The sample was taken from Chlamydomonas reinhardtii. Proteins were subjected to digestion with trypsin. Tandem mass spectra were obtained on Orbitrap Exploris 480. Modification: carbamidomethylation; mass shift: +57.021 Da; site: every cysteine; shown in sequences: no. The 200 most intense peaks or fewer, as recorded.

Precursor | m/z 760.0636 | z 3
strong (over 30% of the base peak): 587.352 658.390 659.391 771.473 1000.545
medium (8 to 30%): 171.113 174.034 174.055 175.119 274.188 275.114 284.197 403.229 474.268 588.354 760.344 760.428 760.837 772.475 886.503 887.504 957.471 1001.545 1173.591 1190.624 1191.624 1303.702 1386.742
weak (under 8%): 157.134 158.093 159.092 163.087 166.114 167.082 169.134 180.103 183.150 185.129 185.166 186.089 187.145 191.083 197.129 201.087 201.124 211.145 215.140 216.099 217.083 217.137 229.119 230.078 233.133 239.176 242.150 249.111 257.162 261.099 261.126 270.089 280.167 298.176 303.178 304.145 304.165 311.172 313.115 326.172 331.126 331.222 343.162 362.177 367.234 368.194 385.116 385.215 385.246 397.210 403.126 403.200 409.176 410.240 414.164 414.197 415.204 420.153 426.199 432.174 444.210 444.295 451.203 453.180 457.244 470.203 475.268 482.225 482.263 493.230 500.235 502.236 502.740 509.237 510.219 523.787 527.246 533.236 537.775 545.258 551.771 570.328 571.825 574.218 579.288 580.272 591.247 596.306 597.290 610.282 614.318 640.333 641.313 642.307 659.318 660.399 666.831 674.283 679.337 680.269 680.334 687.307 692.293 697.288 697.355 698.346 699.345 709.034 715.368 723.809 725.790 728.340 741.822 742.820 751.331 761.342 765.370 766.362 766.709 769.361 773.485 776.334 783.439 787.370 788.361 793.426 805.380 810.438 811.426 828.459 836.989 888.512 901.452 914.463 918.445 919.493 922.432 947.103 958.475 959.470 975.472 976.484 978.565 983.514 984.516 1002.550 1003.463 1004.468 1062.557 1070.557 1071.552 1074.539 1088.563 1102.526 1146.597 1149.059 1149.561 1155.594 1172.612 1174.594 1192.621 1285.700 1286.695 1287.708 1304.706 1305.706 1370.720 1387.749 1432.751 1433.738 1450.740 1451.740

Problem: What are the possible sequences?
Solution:
1) GLLTDNTIM[+15.9949]LW[+3.9949]NDIALAEVR | 90%

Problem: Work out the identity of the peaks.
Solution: y1 = 175.119; y2 = 274.188; y3 = 403.229; y4 = 474.268; y5 = 587.352; y6 = 658.390; y7 = 771.473; y8 = 886.503; y9 = 1000.545; y10 = 1190.624; y11 = 1303.702; y12 = 1450.740; b2 = 171.113; b3 = 284.197; b4 = 385.246; b6 = 614.318; b7 = 715.368; b10 = 1088.563; y1-NH3 = 158.093; y2-NH3 = 257.162; y4-NH3 = 457.244; y5-NH3 = 570.328; y9-NH3 = 983.514; y10-H2O = 1172.612; y10-NH3 = 1173.591; y11-H2O = 1285.700; y12-CH4SO = 1386.742; b4-H2O = 367.234; b5-H2O = 482.263; b6-H2O = 596.306; b6-NH3 = 597.290; b7-H2O = 697.355; b8-H2O = 810.438; b8-NH3 = 811.426; b9-H2O = 957.471; b10-H2O = 1070.557; internal IA-CO = 157.134; internal IA = 185.129; internal LT-CO = 187.145; internal LT-H2O = 197.129; internal AE = 201.087; internal DI-CO = 201.124; internal LT = 215.140; internal NT = 216.099; internal TD = 217.083; internal DI = 229.119; internal DN = 230.078; internal IM[+15.9949]-CO = 233.133; internal IM[+15.9949] = 261.126; internal LW[+3.9949] = 304.165; internal TDN-H2O = 313.115; internal TDN = 331.126; internal NDI = 343.162; internal TIM[+15.9949] = 362.177; internal NDIA = 414.197; internal W[+3.9949]ND = 420.153; internal TDNT = 432.174; internal LTDN = 444.210; internal M[+15.9949]LW[+3.9949] = 451.203; internal LW[+3.9949]ND = 533.236; W immonium = 159.092; y4 isotope = 475.268; y5 isotope = 588.354; y6 isotope = 659.391; y6 2nd isotope = 660.399; y7 isotope = 772.475; y7 2nd isotope = 773.485; y8 isotope = 887.504; y8 2nd isotope = 888.512; b9-H2O isotope = 958.475; b9-H2O 2nd isotope = 959.470; y9-NH3 isotope = 984.516; y9 isotope = 1001.545; y9 2nd isotope = 1002.550; b10-H2O isotope = 1071.552; y10-NH3 isotope = 1174.594; y10 isotope = 1191.624; y10 2nd isotope = 1192.621; y11-H2O isotope = 1286.695; y11-H2O 2nd isotope = 1287.708; y11 isotope = 1304.706; y11 2nd isotope = 1305.706; y12-CH4SO isotope = 1387.749; y12 isotope = 1451.740

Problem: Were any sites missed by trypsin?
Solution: There are none.

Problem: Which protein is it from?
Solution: Uncharacterized protein (CHLRE_03g183100v5, A8JH77), residues 197 to 216.

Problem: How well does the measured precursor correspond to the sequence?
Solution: m/z (calc) = 760.0631; error = +0.7 ppm.

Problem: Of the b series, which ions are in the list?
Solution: b2, b3, b4, b6, b7 and b10.